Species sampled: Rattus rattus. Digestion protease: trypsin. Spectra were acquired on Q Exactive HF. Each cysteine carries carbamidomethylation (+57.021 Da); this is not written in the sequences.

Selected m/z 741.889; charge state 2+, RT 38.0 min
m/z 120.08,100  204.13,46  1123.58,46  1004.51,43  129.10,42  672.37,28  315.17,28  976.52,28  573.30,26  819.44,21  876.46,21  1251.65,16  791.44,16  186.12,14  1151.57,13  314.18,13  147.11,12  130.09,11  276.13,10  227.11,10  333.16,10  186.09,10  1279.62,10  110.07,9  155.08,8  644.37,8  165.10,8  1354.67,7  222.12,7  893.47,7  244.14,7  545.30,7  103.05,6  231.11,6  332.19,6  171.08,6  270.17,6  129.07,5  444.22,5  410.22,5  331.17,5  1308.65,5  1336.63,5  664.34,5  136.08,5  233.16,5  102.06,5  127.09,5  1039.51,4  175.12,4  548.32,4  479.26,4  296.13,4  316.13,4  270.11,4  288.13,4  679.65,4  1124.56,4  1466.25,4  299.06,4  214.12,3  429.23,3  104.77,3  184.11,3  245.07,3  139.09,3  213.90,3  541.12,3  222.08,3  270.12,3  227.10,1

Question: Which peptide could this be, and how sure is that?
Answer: SRSIEVFGQFQGK (99%)

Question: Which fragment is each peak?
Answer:
  102.06 imm. E
  120.08 imm. F
  129.10 y1-H2O+
  130.09 y1-NH3+
  147.11 y1+
  186.09 GQ internal
  186.12 y2-H2O+
  204.13 y2+
  227.11 b2-NH3+
  244.14 b2+
  276.13 QF internal
  314.18 y3-H2O+
  315.17 y3-NH3+
  331.17 b3+
  332.19 y3+
  333.16 FGQ internal
  410.22 b7++
  479.26 y4+
  545.30 a5+
  573.30 b5+
  644.37 a6+
  664.34 y6+
  672.37 b6+
  791.44 a7+
  819.44 b7+
  876.46 b8+
  976.52 a9+
  1004.51 b9+
  1039.51 y9+
  1123.58 a10+
  1151.57 b10+
  1251.65 a11+
  1279.62 b11+